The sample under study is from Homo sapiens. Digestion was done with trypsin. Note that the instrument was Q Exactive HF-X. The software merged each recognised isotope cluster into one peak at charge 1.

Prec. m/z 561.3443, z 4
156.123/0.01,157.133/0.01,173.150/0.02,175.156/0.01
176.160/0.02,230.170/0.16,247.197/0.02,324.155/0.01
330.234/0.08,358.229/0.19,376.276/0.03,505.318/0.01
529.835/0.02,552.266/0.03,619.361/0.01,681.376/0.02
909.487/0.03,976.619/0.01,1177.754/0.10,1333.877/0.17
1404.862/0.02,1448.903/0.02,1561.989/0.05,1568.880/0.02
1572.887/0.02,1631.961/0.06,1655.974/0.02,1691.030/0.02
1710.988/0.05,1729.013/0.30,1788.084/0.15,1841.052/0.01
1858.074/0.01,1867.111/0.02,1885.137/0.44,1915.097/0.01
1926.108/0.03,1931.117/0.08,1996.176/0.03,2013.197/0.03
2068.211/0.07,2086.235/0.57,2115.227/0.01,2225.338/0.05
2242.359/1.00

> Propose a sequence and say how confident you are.
(tmt)-QPPEIDK(tmt)K(tmt)NEK(tmt)
Estimated probability: 99%
Alternative assignments: -

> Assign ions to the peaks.
y1 at 376.276, y2 at 505.318, y3 at 619.361, y4 at 976.619, y5 at 1333.877, y6 at 1448.903, y7 at 1561.989, y8 at 1691.030, y9 at 1788.084, y10 at 1885.137, b1 at 358.229, b4 at 681.376, b6 at 909.487, a1 at 330.234, precursor at 2242.359, int(PPE) at 324.155, int(PPEID) at 552.266, whole tag at 230.170